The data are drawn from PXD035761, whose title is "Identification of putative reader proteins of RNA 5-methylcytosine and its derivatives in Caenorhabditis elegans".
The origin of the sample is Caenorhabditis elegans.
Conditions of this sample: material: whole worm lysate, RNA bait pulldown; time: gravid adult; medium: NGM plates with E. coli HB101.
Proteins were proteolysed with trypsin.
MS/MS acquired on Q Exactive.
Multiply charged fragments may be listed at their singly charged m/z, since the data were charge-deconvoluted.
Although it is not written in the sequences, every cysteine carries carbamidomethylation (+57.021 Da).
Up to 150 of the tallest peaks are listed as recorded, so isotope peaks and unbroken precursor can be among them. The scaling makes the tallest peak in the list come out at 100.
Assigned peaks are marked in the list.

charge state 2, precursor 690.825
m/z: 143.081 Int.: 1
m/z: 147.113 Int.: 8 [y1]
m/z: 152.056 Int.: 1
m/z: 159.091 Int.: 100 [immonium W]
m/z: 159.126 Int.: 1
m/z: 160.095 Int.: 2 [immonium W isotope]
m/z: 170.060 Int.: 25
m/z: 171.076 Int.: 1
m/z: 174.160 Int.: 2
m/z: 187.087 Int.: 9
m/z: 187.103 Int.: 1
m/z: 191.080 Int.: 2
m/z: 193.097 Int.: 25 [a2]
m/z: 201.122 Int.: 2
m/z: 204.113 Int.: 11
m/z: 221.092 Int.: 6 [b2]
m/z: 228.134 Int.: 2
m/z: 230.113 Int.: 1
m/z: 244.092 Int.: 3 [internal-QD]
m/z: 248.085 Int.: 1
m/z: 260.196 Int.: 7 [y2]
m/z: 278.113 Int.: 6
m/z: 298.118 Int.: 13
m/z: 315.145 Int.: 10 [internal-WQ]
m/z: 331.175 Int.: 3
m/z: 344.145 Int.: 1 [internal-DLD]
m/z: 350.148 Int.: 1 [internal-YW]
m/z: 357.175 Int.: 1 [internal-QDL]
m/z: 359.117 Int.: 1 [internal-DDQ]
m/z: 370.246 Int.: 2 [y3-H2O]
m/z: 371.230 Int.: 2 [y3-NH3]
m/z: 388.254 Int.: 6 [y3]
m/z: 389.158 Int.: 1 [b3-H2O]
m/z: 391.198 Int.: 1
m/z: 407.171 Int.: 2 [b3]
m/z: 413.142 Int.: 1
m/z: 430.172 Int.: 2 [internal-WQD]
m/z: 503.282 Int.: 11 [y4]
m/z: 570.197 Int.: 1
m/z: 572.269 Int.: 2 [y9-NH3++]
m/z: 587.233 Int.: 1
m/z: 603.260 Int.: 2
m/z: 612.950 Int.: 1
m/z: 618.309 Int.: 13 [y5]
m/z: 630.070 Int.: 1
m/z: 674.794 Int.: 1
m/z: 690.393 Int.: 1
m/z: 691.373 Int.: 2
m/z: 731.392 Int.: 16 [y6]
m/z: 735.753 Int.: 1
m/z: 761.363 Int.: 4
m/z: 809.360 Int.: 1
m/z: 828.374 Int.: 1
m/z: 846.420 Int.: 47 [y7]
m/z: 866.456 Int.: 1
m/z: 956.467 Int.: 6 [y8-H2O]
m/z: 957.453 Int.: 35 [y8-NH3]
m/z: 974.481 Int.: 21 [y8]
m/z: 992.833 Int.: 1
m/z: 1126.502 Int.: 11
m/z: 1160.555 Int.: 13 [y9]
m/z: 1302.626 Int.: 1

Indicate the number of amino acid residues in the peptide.
Number of residues: 11.

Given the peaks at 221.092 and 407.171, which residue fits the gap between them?
Between the peaks lies a gap of 186.079, matching tryptophan (W), for which the residue mass is 186.079.

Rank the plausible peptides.
GYWQDLDDQLK [secure, 99%]

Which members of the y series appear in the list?
y1, y2, y3, y4, y5, y6, y7, y8 and y9.